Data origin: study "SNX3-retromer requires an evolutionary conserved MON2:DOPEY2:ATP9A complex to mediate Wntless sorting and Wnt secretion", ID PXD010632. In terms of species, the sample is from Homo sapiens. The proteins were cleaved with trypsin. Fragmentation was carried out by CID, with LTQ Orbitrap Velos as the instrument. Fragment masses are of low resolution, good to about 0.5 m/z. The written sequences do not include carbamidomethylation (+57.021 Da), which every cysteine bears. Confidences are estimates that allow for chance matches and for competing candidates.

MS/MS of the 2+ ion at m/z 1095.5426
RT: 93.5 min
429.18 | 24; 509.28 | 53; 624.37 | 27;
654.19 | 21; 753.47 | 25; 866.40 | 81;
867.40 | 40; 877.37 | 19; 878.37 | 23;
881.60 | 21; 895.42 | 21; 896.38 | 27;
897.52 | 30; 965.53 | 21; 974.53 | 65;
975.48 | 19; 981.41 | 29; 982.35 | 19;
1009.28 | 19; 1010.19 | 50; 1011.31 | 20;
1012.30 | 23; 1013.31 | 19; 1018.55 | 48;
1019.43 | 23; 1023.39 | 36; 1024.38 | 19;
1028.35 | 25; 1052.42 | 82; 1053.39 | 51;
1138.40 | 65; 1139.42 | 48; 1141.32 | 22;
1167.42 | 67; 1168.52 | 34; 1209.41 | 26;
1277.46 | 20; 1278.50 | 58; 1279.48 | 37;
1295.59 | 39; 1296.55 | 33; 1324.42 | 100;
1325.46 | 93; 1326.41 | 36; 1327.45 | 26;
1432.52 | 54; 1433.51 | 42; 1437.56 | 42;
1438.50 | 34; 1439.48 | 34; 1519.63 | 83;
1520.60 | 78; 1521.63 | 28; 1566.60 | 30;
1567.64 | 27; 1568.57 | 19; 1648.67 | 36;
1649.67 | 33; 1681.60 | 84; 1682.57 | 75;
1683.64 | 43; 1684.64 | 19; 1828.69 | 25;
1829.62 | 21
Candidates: {"IEWLESHQDADIEDFK[+8.0142]AK[+8.0142]": "near certain"}
PTMs: a heavy SILAC label on K16 and a heavy SILAC label on K18 | Bonds covered: 15 of 17 | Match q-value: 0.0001 | Source protein: Endoplasmic reticulum chaperone BiP (HSPA5, P11021) | Residues: 602-619 | Organism: Homo sapiens | Neutral mass: 2189.071 Da | Residues whose order the peaks leave open: I1-E2, K16-A17
Explained peaks: 429.18 [b3]; 509.28 [y4]; 624.37 [y5]; 753.47 [y6]; 866.40 [y7]; 867.40 [y7 M+1]; 877.37 [b7-18]; 881.60 [y15^2]; 895.42 [b7]; 965.53 [y16-18^2]; 974.53 [y16^2]; 981.41 [y8]; 982.35 [y8 M+1]; 1018.55 [b17^2]; 1023.39 [b8]; 1024.38 [b8 M+1]; 1052.42 [y9]; 1053.39 [y9 M+1]; 1138.40 [b9]; 1139.42 [b9 M+1]; 1167.42 [y10]; 1168.52 [y10 M+1]; 1209.41 [b10]; 1277.46 [y11-18]; 1295.59 [y11]; 1296.55 [y11 M+1]; 1324.42 [b11]; 1325.46 [b11 M+1]; 1432.52 [y12]; 1433.51 [y12 M+1]; 1437.56 [b12]; 1438.50 [b12 M+1]; 1519.63 [y13]; 1520.60 [y13 M+1]; 1566.60 [b13]; 1567.64 [b13 M+1]; 1648.67 [y14]; 1649.67 [y14 M+1]; 1681.60 [b14]; 1682.57 [b14 M+1]; 1828.69 [b15]; 1829.62 [b15 M+1]